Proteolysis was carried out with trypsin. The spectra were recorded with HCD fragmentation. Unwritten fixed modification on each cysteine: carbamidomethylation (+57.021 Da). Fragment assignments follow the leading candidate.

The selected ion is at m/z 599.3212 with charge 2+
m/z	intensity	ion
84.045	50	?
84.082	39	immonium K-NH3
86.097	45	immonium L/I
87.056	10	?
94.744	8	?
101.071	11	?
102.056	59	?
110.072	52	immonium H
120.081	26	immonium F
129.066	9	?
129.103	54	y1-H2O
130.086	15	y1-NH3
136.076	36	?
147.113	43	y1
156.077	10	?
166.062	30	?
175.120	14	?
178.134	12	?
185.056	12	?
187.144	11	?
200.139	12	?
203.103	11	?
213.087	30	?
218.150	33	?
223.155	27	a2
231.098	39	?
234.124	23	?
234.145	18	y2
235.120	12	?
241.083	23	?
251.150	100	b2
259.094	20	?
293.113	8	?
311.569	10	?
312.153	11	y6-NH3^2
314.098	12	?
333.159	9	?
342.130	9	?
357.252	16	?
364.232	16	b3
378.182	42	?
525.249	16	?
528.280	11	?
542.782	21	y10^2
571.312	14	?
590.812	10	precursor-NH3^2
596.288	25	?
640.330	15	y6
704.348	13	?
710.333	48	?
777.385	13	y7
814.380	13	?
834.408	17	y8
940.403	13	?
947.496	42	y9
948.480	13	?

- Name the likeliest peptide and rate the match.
  LHLGHTFSASK
Conf.: 0.99
Likely co-fragmented peptide: EETENAFCAK (2+, m/z 599.76): 218.150 (y2), 259.094 (b2), 378.182 (y3), 525.249 (y4), 596.288 (y5), 710.333 (y6)